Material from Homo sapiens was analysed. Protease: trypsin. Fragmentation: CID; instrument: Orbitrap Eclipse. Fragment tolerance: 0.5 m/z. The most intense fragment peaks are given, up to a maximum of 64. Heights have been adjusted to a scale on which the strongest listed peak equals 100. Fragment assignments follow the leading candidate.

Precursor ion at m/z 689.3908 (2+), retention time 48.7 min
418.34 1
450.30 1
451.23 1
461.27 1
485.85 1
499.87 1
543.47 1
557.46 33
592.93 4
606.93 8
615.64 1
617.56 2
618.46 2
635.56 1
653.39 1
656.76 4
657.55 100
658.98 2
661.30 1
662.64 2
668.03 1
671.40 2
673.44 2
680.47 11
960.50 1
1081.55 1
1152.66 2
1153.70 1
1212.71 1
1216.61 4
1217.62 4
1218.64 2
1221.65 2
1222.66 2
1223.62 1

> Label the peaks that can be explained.
557.46 b7 2+
606.93 b8 2+
680.47 precursor-H2O 2+

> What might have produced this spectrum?
1) [TMTpro]-LVRPEVDVM[Oxidation] (99%)

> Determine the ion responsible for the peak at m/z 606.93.
That peak, m/z 606.93, is b8 2+: the first 8 residues (LVRPEVDV), charge 2+.

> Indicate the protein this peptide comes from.
Albumin (ALB, P02768), residues 139 to 147.

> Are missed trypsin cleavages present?
No, none.

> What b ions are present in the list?
b7 and b8.